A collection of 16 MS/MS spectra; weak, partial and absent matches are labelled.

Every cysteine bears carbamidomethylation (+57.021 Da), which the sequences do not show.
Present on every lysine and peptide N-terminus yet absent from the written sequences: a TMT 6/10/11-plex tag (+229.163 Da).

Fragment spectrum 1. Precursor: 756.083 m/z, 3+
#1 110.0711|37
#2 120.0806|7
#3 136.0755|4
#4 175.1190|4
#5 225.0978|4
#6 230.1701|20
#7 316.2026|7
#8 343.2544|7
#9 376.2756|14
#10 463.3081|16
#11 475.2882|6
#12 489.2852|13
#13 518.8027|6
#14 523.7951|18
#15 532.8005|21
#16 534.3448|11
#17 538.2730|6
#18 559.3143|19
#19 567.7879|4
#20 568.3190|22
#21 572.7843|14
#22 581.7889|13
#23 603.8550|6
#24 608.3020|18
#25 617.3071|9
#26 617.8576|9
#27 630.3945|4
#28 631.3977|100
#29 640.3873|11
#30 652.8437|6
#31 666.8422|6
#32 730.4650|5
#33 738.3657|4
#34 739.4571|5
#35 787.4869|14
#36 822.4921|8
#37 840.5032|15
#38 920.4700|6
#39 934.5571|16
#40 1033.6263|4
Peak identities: 376.2756 -> y1, 463.3081 -> y2, 534.3448 -> y3, 631.3977 -> y4, 316.2026 -> y4²⁺, 730.4650 -> y5, 787.4869 -> y6, 934.5571 -> y7, 1033.6263 -> y8, 343.2544 -> b1, 738.3657 -> b4, 538.2730 -> b7²⁺, 581.7889 -> b8²⁺, 617.3071 -> b9²⁺, 666.8422 -> b10²⁺, 640.3873 -> b4-H3PO4, 739.4571 -> b5-H3PO4, 840.5032 -> b6-H3PO4, 920.4700 -> b6-H2O, 489.2852 -> b7-H3PO4²⁺, 532.8005 -> b8-H3PO4²⁺, 572.7843 -> b8-H2O²⁺, 568.3190 -> b9-H3PO4²⁺, 608.3020 -> b9-H2O²⁺, 617.8576 -> b10-H3PO4²⁺, 225.0978 -> int HS, 110.0711 -> imm. H, 120.0806 -> imm. F, 230.1701 -> cleaved tag
Sequence: ILS[+79.9663]DVTHSAVFGVPASK
Est. probability: 99%
Next best: -
Modified residues: phosphorylation on S3; Observed mass: 2265.227 Da

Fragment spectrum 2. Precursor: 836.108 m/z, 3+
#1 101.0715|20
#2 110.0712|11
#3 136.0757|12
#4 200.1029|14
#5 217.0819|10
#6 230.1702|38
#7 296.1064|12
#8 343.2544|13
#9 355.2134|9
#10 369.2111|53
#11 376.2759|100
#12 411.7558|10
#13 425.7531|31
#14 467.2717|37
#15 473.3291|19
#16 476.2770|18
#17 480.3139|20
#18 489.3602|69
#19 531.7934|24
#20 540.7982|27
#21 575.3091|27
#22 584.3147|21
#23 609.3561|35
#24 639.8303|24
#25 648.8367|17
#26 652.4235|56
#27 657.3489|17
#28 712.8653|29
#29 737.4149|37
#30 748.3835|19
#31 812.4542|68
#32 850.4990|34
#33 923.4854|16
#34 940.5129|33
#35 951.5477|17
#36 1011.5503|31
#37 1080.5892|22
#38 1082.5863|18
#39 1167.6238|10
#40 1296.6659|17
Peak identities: 376.2759 -> y1, 489.3602 -> y2, 652.4235 -> y3, 812.4542 -> y4, 940.5129 -> y5, 1011.5503 -> y6, 1082.5863 -> y7, 343.2544 -> b1, 480.3139 -> b2, 609.3561 -> b3, 737.4149 -> b4, 369.2111 -> b4²⁺, 850.4990 -> b5, 425.7531 -> b5²⁺, 951.5477 -> b6, 476.2770 -> b6²⁺, 1080.5892 -> b7, 540.7982 -> b7²⁺, 1167.6238 -> b8, 584.3147 -> b8²⁺, 1296.6659 -> b9, 648.8367 -> b9²⁺, 712.8653 -> b10²⁺, 748.3835 -> b11²⁺, 923.4854 -> y5-NH3, 467.2717 -> b6-H2O²⁺, 531.7934 -> b7-H2O²⁺, 575.3091 -> b8-H2O²⁺, 639.8303 -> b9-H2O²⁺, 200.1029 -> int QA, 217.0819 -> int ES, 101.0715 -> imm. Q, 110.0712 -> imm. H, 136.0757 -> imm. Y, 230.1702 -> cleaved tag
Sequence: LHEQLTESEQAAQCYIK
Est. probability: 99%
Next best: -
Modified residues: only the fixed ones; Observed mass: 2505.302 Da

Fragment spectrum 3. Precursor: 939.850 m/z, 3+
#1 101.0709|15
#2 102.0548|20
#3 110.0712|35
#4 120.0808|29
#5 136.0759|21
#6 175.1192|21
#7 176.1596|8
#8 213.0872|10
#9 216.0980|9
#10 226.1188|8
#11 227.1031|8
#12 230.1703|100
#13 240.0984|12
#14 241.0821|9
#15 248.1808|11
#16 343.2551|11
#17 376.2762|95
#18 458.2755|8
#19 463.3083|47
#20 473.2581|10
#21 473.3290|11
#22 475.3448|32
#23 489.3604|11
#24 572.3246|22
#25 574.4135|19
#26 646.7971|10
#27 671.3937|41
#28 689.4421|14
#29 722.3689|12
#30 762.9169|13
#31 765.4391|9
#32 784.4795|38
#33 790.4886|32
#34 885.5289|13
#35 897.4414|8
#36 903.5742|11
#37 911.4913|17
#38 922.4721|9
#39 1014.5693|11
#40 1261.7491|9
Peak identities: 376.2762 -> y1, 475.3448 -> y2, 574.4135 -> y3, 689.4421 -> y4, 790.4886 -> y5, 903.5742 -> y6, 473.2581 -> b2, 572.3246 -> b3, 671.3937 -> b4, 784.4795 -> b5, 885.5289 -> b6, 1014.5693 -> b7, 101.0709 -> imm. Q, 102.0548 -> imm. E, 230.1703 -> cleaved tag
Sequence: NEVVITENNNSITEQITDVVK
Est. probability: 99%
Next best: -
Modified residues: only the fixed ones; Observed mass: 2816.528 Da

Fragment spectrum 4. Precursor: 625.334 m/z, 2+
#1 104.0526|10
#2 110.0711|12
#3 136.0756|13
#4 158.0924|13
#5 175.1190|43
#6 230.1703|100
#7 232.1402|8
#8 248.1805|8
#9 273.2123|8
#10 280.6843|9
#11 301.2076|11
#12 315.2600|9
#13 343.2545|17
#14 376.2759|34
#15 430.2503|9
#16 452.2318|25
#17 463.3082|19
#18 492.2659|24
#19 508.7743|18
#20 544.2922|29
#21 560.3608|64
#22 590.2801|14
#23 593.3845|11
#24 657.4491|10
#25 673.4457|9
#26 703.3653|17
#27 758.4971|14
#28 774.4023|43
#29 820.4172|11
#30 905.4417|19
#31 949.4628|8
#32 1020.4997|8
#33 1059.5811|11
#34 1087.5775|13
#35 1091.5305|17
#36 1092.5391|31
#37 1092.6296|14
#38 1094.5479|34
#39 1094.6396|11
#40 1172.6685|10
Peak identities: 175.1190 -> y1, 232.1402 -> y2, 820.4172 -> y7, 949.4628 -> y8, 301.2076 -> b1, 430.2503 -> b2, 590.2801 -> b3, 703.3653 -> b4, 774.4023 -> b5, 905.4417 -> b6, 158.0924 -> y1-NH3, 273.2123 -> a1, 104.0526 -> imm. M, 230.1703 -> cleaved tag
Sequence: AECLAMLGR
Est. probability: 99%
Next best: -
Modified residues: only the fixed ones; Observed mass: 1248.653 Da

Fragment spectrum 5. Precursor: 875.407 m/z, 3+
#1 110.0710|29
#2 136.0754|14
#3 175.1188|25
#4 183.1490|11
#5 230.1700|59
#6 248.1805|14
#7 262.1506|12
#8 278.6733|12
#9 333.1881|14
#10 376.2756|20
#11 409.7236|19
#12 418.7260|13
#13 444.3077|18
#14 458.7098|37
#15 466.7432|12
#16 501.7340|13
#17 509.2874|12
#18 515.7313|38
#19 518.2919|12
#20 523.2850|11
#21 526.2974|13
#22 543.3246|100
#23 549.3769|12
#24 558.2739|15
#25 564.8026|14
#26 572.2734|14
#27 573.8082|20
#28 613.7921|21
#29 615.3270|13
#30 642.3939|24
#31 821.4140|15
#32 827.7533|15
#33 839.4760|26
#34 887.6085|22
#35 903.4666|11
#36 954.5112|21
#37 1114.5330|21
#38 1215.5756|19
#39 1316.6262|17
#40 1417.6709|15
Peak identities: 175.1188 -> y1, 262.1506 -> y2, 333.1881 -> y3, 543.3246 -> y5, 642.3939 -> y6, 903.4666 -> y8, 458.7098 -> b5²⁺, 515.7313 -> b6²⁺, 572.2734 -> b7²⁺, 526.2974 -> y5-NH3, 839.4760 -> y8-CH4SO, 1114.5330 -> y10-CH4SO, 1215.5756 -> y11-CH4SO, 1316.6262 -> y12-CH4SO, 1417.6709 -> y13-CH4SO, 278.6733 -> b3-H3PO4²⁺, 409.7236 -> b5-H3PO4²⁺, 466.7432 -> b6-H3PO4²⁺, 523.2850 -> b7-H3PO4²⁺, 573.8082 -> b8-H3PO4²⁺, 613.7921 -> b8-H2O²⁺, 230.1700 -> cleaved tag
Sequence: TRS[+79.9663]FDNLTTTCDNM[+15.9949]VPLASR
Est. probability: 60%
Next best: T[+79.9663]RSFDNLTTTCDNM[+15.9949]VPLASR, 40%
The site of the modification is ambiguous.
Observed mass: 2623.199 Da

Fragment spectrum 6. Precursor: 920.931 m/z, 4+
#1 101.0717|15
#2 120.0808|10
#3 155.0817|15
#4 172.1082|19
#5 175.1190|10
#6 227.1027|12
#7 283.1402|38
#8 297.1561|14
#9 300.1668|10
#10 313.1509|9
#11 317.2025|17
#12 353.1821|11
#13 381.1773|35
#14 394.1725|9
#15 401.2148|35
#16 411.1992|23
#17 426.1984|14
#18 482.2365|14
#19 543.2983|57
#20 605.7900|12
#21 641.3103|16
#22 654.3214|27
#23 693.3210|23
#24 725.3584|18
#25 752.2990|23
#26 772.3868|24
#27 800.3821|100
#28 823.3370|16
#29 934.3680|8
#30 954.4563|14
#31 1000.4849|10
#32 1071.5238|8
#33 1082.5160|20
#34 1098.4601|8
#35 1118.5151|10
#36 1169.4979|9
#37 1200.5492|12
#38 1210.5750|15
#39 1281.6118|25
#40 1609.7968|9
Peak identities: 175.1190 -> y1, 401.2148 -> y3, 752.2990 -> y6, 823.3370 -> y7, 1098.4601 -> y9, 1169.4979 -> y10, 1200.5492 -> y22²⁺, 317.2025 -> b1, 543.2983 -> b3, 800.3821 -> b5, 954.4563 -> b7, 1082.5160 -> b8, 1210.5750 -> b9, 1281.6118 -> b10, 654.3214 -> y6-H3PO4, 725.3584 -> y7-H3PO4, 934.3680 -> y8-NH3, 1000.4849 -> y9-H3PO4, 1071.5238 -> y10-H3PO4, 1609.7968 -> y15-H3PO4, 772.3868 -> a5, 155.0817 -> int PG, 227.1027 -> int PE, 283.1402 -> int PGQ, 297.1561 -> int QAP, 313.1509 -> int PSQ, 381.1773 -> int PGPE, 411.1992 -> int PGQQ, 426.1984 -> int PAQE, 482.2365 -> int PGQQA, 101.0717 -> imm. Q, 120.0808 -> imm. F
Sequence: SPEPCPGQQAPGPEPSQPAQELAFQAPSS[+79.9663]PER
Est. probability: 75%
Next best: SPEPCPGQQAPGPEPSQPAQELAFQAPS[+79.9663]SPER, 15%
The site of the modification is ambiguous.
Observed mass: 3679.695 Da

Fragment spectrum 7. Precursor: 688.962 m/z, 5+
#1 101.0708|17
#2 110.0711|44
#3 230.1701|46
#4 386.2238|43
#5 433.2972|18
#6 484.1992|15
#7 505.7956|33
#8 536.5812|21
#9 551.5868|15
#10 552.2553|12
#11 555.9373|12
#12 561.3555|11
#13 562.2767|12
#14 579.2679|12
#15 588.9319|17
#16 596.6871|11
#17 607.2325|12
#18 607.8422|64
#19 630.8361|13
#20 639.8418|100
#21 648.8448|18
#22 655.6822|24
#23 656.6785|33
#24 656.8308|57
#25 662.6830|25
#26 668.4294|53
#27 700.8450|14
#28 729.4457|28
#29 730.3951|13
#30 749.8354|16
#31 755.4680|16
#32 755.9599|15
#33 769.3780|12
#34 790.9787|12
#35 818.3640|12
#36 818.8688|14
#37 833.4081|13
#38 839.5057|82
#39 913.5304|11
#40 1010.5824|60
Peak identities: 433.2972 -> y2, 561.3555 -> y3, 729.4457 -> y5, 913.5304 -> y7, 1010.5824 -> y8, 505.7956 -> y8²⁺, 755.4680 -> y11²⁺, 790.9787 -> y12²⁺, 839.5057 -> y13²⁺, 484.1992 -> b2, 749.8354 -> b12²⁺, 818.3640 -> b13²⁺, 386.2238 -> b2-H3PO4, 700.8450 -> b12-H3PO4²⁺, 769.3780 -> b13-H3PO4²⁺, 833.4081 -> b14-H3PO4²⁺, 668.4294 -> int PAAAK, 101.0708 -> imm. Q, 110.0711 -> imm. H, 230.1701 -> cleaved tag, 818.8688 -> b13²⁺ iso1
Sequence: SS[+79.9663]PSNRPPDGHGHQPAAAKPPSPAQGK
Est. probability: 65%
Next best: S[+79.9663]SPSNRPPDGHGHQPAAAKPPSPAQGK, 20%
The site of the modification is ambiguous.
Observed mass: 3439.774 Da

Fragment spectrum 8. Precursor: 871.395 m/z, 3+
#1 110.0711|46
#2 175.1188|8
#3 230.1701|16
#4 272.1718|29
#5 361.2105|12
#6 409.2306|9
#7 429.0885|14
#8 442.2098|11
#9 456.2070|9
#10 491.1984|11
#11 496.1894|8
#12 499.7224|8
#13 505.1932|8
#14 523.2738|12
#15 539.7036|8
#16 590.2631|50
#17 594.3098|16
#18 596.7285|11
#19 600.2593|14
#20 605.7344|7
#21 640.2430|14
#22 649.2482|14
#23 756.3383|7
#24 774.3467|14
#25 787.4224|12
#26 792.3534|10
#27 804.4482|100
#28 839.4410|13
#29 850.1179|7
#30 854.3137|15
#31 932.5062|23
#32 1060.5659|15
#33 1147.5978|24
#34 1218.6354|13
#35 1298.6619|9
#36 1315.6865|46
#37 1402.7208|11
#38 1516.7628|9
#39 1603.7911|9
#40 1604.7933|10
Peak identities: 175.1188 -> y1, 272.1718 -> y2, 409.2306 -> y3, 523.2738 -> y4, 594.3098 -> y5, 804.4482 -> y7, 932.5062 -> y8, 1060.5659 -> y9, 1147.5978 -> y10, 1218.6354 -> y11, 1315.6865 -> y12, 1402.7208 -> y13, 1516.7628 -> y14, 1603.7911 -> y15, 361.2105 -> b1, 505.1932 -> b6²⁺, 605.7344 -> b8²⁺, 649.2482 -> b9²⁺, 787.4224 -> y7-NH3, 1298.6619 -> y12-NH3, 590.2631 -> b3-H3PO4, 774.3467 -> b5-H3PO4, 854.3137 -> b5-H2O, 456.2070 -> b6-H3PO4²⁺, 496.1894 -> b6-H2O²⁺, 499.7224 -> b7-H3PO4²⁺, 539.7036 -> b7-H2O²⁺, 596.7285 -> b8-H2O²⁺, 600.2593 -> b9-H3PO4²⁺, 640.2430 -> b9-H2O²⁺, 110.0711 -> imm. H, 230.1701 -> cleaved tag, 1604.7933 -> y15 iso1
Sequence: MCS[+79.9663]PSHSNSPASQQPLANHPR
Est. probability: 99%
Next best: -
Modified residues: phosphorylation on S3; Observed mass: 2611.163 Da

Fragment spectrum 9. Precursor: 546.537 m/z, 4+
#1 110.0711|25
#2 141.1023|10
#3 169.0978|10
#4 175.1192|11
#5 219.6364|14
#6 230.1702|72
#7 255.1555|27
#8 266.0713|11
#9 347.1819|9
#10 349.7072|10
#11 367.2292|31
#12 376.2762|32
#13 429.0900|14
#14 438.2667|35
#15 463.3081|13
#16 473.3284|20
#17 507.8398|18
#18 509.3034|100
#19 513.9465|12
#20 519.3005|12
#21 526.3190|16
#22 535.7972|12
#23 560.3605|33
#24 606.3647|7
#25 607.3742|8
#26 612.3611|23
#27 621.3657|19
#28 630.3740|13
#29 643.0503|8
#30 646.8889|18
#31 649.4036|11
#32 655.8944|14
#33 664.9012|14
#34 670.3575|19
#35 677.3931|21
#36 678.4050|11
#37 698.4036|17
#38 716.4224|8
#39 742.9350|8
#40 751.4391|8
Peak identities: 376.2762 -> y1, 463.3081 -> y2, 560.3605 -> y3, 367.2292 -> b1, 438.2667 -> b2, 219.6364 -> b2²⁺, 509.3034 -> b3, 255.1555 -> b3²⁺, 677.3931 -> b5, 141.1023 -> int AP-CO, 169.0978 -> int AP, 110.0711 -> imm. H, 230.1702 -> cleaved tag
Sequence: HAAPAPS[+79.9663]AKSS[+79.9663]PSK
Est. probability: 70%
Next best: HAAPAPS[+79.9663]AKS[+79.9663]SPSK, 15%; HAAPAPSAKS[+79.9663]S[+79.9663]PSK, 15%
The site of the modification is ambiguous.
Observed mass: 2182.119 Da

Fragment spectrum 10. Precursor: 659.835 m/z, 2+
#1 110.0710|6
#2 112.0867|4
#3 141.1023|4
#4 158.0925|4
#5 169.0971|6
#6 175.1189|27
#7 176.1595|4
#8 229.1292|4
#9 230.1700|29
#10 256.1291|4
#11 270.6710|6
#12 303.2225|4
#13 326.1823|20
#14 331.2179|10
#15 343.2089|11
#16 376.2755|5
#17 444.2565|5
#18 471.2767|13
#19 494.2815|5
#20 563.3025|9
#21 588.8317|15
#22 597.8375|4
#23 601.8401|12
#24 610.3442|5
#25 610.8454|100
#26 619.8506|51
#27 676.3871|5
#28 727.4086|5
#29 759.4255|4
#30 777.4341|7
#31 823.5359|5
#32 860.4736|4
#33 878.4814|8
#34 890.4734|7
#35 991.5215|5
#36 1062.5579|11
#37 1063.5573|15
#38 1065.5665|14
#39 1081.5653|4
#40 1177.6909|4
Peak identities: 175.1189 -> y1, 343.2089 -> y3, 444.2565 -> y4, 331.2179 -> b1, 494.2815 -> b2, 158.0925 -> y1-NH3, 229.1292 -> y2-NH3, 326.1823 -> y3-NH3, 727.4086 -> y7-H3PO4, 890.4734 -> y8-H3PO4, 563.3025 -> b3-H3PO4, 676.3871 -> b4-H3PO4, 777.4341 -> b5-H3PO4, 878.4814 -> b6-H3PO4, 303.2225 -> a1, 610.8454 -> p-H3PO4²⁺, 141.1023 -> int PA-CO, 169.0971 -> int PA, 112.0867 -> imm. R-NH3, 230.1700 -> cleaved tag
Sequence: TYS[+79.9663]LTTPAR
Est. probability: 95%
Next best: TYSLT[+79.9663]TPAR, 5%
The site of the modification is ambiguous.
Modified residues: phosphorylation on S3; Observed mass: 1317.655 Da

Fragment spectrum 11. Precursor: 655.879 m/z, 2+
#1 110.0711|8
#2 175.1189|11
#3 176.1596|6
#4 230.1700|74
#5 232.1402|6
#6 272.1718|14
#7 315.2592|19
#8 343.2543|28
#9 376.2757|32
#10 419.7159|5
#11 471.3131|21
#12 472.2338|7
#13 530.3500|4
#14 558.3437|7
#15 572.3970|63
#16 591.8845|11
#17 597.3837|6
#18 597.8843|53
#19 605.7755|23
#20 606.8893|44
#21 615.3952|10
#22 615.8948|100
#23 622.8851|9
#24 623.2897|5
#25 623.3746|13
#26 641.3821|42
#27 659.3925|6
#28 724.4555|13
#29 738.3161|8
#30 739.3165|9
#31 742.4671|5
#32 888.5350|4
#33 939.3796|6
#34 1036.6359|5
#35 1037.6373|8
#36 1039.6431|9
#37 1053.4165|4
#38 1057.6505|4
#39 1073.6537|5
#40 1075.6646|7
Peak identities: 376.2757 -> y1, 572.3970 -> y3, 343.2543 -> b1, 471.3131 -> b2, 558.3437 -> b3, 742.4671 -> y5-H3PO4, 641.3821 -> b4-H3PO4, 315.2592 -> a1, 530.3500 -> a3, 606.8893 -> p-H3PO4²⁺, 230.1700 -> cleaved tag
Sequence: IQST[+79.9663]PVK
Est. probability: 98%
Next best: -
Modified residues: phosphorylation on T4; Observed mass: 1309.743 Da

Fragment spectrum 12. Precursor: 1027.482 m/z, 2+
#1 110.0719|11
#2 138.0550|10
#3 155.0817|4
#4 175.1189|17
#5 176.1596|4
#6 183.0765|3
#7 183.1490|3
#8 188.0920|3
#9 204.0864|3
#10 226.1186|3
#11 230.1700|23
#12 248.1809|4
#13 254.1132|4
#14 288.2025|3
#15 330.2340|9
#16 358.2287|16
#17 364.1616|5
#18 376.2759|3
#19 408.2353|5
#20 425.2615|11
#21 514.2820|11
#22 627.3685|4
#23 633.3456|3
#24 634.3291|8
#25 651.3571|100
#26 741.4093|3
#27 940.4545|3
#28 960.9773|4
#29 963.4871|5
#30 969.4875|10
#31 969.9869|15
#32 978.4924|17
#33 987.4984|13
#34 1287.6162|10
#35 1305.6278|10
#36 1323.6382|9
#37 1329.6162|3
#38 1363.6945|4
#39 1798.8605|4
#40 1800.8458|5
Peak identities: 175.1189 -> y1, 288.2025 -> y2, 425.2615 -> y3, 651.3571 -> y5, 940.4545 -> y8, 1329.6162 -> y11, 358.2287 -> b1, 408.2353 -> y3-NH3, 633.3456 -> y5-H2O, 634.3291 -> y5-NH3, 514.2820 -> b3-H3PO4, 627.3685 -> b4-H3PO4, 741.4093 -> b5-H3PO4, 1305.6278 -> b10-H3PO4, 330.2340 -> a1, 978.4924 -> p-H3PO4²⁺, 364.1616 -> int PEH, 110.0719 -> imm. H, 230.1700 -> cleaved tag
Sequence: QSS[+79.9663]LNFQSSDPEHIR
Est. probability: 60%
Next best: QS[+79.9663]SLNFQSSDPEHIR, 40%
The site of the modification is ambiguous.
Observed mass: 2052.949 Da

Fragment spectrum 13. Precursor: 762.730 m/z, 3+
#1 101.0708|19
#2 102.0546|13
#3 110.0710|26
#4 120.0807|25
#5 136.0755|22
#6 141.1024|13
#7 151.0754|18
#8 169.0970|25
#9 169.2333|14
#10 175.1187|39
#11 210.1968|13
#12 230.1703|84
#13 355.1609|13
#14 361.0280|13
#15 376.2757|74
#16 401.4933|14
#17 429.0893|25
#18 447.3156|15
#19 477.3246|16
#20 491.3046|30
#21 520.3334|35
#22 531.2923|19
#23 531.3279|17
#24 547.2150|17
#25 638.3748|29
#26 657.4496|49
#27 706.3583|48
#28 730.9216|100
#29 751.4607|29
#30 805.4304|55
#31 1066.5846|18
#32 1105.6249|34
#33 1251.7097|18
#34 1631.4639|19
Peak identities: 376.2757 -> y1, 491.3046 -> y2, 638.3748 -> y3, 751.4607 -> y4, 1105.6249 -> y8, 706.3583 -> b4, 805.4304 -> b5, 355.1609 -> int PAGE, 101.0708 -> imm. Q, 102.0546 -> imm. E, 120.0807 -> imm. F, 230.1703 -> cleaved tag
Sequence: EEFAVM[+15.9949]QTPAGELFDK
Est. probability: 90%
Next best: -
Modified residues: oxidation on M6; Observed mass: 2285.168 Da

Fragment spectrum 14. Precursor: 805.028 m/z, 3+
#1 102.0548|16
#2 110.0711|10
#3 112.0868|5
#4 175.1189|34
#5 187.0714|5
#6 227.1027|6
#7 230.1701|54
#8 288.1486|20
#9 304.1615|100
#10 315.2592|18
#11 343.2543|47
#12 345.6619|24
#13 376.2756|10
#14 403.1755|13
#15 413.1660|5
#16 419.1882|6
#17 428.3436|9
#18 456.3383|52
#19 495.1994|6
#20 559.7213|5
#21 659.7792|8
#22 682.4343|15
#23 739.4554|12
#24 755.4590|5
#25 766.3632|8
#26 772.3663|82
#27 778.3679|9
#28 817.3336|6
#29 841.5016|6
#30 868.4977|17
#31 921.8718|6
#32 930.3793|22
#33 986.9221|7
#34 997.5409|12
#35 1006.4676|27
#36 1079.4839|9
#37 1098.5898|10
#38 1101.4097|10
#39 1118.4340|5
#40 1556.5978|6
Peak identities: 175.1189 -> y1, 304.1615 -> y2, 419.1882 -> y3, 288.1486 -> y4²⁺, 345.6619 -> y5²⁺, 403.1755 -> y6²⁺, 343.2543 -> b1, 456.3383 -> b2, 682.4343 -> b4, 739.4554 -> b5, 868.4977 -> b6, 997.5409 -> b7, 1098.5898 -> b8, 495.1994 -> y8-H3PO4²⁺, 1118.4340 -> y9-H3PO4, 559.7213 -> y9-H3PO4²⁺, 659.7792 -> y11-H3PO4²⁺, 817.3336 -> y14-H3PO4²⁺, 930.3793 -> y16-H3PO4²⁺, 986.9221 -> y17-H3PO4²⁺, 1006.4676 -> b16-H3PO4²⁺, 315.2592 -> a1, 428.3436 -> a2, 772.3663 -> p-H3PO4³⁺, 187.0714 -> int EG, 227.1027 -> int PE, 413.1660 -> int PEGE, 102.0548 -> imm. E, 112.0868 -> imm. R-NH3, 230.1701 -> cleaved tag
Sequence: LLPEGEETVES[+79.9663]DDDRDER
Est. probability: 99%
Next best: -
Modified residues: phosphorylation on S11; Observed mass: 2412.062 Da

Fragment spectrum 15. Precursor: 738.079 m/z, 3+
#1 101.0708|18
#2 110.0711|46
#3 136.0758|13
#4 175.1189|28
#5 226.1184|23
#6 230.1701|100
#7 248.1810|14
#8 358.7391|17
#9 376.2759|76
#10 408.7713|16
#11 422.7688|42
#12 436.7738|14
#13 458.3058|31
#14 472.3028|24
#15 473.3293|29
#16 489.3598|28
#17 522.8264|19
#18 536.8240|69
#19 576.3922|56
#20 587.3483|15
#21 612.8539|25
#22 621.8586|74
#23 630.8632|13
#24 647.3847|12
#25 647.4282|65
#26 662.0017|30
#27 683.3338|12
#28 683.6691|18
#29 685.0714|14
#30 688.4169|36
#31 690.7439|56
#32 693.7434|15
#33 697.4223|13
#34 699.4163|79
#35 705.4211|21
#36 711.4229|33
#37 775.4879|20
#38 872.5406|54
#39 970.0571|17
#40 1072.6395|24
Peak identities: 376.2759 -> y1, 489.3598 -> y2, 576.3922 -> y3, 647.4282 -> y4, 775.4879 -> y5, 872.5406 -> y6, 436.7738 -> y6²⁺, 358.7391 -> b2²⁺, 422.7688 -> b3²⁺, 472.3028 -> b4²⁺, 1072.6395 -> b5, 536.8240 -> b5²⁺, 587.3483 -> b6²⁺, 621.8586 -> b7-H3PO4²⁺, 705.4211 -> p-H3PO4³⁺, 226.1184 -> int PQ, 101.0708 -> imm. Q, 230.1701 -> cleaved tag
Sequence: KEQVETS[+79.9663]PQASLK
Est. probability: 98%
Next best: -
Modified residues: phosphorylation on S7; Observed mass: 2211.215 Da

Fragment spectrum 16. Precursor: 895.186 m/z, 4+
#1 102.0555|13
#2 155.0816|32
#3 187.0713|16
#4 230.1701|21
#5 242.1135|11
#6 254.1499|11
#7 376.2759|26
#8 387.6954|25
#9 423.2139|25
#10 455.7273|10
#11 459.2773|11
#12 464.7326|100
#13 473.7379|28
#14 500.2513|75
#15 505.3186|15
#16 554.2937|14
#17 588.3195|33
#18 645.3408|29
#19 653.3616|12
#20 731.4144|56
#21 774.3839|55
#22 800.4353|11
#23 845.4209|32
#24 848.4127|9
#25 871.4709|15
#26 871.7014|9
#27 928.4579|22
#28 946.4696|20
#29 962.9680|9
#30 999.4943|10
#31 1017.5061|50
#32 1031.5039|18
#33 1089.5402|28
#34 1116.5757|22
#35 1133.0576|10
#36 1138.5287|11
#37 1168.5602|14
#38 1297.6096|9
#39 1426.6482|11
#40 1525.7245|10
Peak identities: 376.2759 -> y1, 505.3186 -> y2, 731.4144 -> y4, 1138.5287 -> y18²⁺, 459.2773 -> b3, 588.3195 -> b4, 645.3408 -> b5, 774.3839 -> b6, 845.4209 -> b7, 946.4696 -> b8, 1017.5061 -> b9, 1116.5757 -> b10, 800.4353 -> y5-H3PO4, 871.4709 -> y6-H3PO4, 1031.5039 -> y7-H3PO4, 1168.5602 -> y8-H3PO4, 1297.6096 -> y9-H3PO4, 1426.6482 -> y10-H3PO4, 1525.7245 -> y11-H3PO4, 848.4127 -> y13-H3PO4²⁺, 962.9680 -> y15-H3PO4²⁺, 1089.5402 -> y18-H3PO4²⁺, 1133.0576 -> y19-H3PO4²⁺, 928.4579 -> b8-H2O, 999.4943 -> b9-H2O, 155.0816 -> int PG, 187.0713 -> int EG, 242.1135 -> int SPG, 254.1499 -> int PGV, 554.2937 -> int PGVTQA, 102.0555 -> imm. E, 230.1701 -> cleaved tag
Sequence: ASAEGEATAVVSPGVTQAVVEEHCAS[+79.9663]PEEK
Est. probability: 99%
Next best: -
Modified residues: phosphorylation on S26; Observed mass: 3576.715 Da

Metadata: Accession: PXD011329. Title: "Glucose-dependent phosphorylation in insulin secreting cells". Biological source: Rattus norvegicus. RIPA lysis, TCEP reduction, iodoacetamide alkylation, methanol/chloroform precipitation, trypsin/LysC digestion, TMT10plex labelling and pooling, TiO2 phosphopeptide enrichment; nano RP-LC MS/MS on an LTQ Orbitrap Elite with C18 PepMap columns. Proteins were proteolysed with trypsin. For these measurements the instrument was LTQ Orbitrap Elite.